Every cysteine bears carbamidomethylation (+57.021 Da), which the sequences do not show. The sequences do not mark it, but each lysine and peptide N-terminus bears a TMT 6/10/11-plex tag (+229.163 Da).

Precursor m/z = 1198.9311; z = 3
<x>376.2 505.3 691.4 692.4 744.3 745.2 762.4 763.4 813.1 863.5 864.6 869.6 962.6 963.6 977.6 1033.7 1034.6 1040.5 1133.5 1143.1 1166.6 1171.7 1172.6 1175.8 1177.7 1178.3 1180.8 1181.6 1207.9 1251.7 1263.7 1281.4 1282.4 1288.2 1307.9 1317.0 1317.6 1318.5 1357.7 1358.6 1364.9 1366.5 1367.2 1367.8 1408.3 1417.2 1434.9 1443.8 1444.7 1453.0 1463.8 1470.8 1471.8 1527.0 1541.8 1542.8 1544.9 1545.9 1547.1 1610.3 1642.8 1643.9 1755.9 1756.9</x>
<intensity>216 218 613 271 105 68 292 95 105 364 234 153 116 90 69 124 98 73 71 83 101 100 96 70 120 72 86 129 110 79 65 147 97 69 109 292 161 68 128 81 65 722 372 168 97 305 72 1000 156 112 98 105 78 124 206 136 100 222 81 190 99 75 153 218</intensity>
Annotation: 376.2 is y1 | 505.3 is y2 | 691.4 is y3 | 692.4 is y3 13C | 762.4 is y4 | 763.4 is y4 13C | 863.5 is y5 | 864.6 is y5 13C | 962.6 is y6 | 963.6 is y6 13C | 1033.7 is y7 | 1034.6 is y7 13C | 1180.8 is y8 | 1251.7 is y9 | 1357.7 is b23-H2O²⁺ | 1364.9 is y10 | 1366.5 is b23²⁺ | 1408.3 is b24-H2O²⁺ | 1417.2 is b24²⁺ | 1443.8 is b25-H2O²⁺ or a11 | 1453.0 is b25²⁺ | 1471.8 is b11 | 1545.9 is b26²⁺ | 1610.3 is b27²⁺ | 1756.9 is b14
Match: AVTN[Deamidated]EPEEEELATLSEEEIAM[Oxidation]AVTAWEK (65%)

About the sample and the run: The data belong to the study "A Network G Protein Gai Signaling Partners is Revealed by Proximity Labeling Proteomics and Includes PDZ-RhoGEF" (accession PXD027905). organism=Homo sapiens. Digestion of the proteins employed trypsin. Peptides were fragmented with CID and the spectra were recorded on Orbitrap Fusion. Fragment tolerance: 0.5 m/z.